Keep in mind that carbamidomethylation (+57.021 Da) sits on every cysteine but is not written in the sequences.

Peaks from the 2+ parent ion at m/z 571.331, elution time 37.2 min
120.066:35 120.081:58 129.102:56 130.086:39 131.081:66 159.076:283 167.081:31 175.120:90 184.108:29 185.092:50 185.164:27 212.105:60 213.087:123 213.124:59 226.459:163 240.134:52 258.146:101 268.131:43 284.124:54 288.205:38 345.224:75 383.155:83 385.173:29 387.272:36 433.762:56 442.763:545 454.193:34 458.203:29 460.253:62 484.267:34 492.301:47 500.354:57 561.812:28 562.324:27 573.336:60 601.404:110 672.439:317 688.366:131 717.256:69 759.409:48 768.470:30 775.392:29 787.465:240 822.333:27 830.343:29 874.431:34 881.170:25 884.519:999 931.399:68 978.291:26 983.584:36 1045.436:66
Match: SAVPDATLVLR (confident, 99%)
Modified residues: none; Calculated monoisotopic mass: 1140.6503 Da; Explained intensity: 68%; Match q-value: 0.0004; Precursor neutral mass: 1140.647 Da
Ions assigned:
884.519,y8
442.763,y8++
672.439,y6
159.076,b2
787.465,y7
213.087,int. PD
601.404,y5
258.146,b3
175.120,y1
131.081,a2
500.354,y4
433.762,y8-H2O++
284.124,int. PDA
240.134,b3-H2O
185.092,int. PD-CO
492.301,y9++
288.205,y2
983.584,y9
387.272,y3
385.173,int. PDAT
562.324,precursor-H2O++

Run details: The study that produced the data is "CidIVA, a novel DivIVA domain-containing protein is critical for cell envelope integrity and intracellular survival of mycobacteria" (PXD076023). FLAG immunoprecipitation from cell lysates; reduction with TCEP, alkylation with iodoacetamide, trypsin digestion 16 h at 37 °C, C18 cleanup; LC-MS/MS on Orbitrap, Proteome Discoverer results. Experimental condition: organism: Mycobacterium smegmatis; material: cell lysate immunoprecipitate; treatment: anti-FLAG pull-down; time: 12 h growth. Digestion was done with trypsin. Fragment spectra were generated by HCD and measured on orbitrap.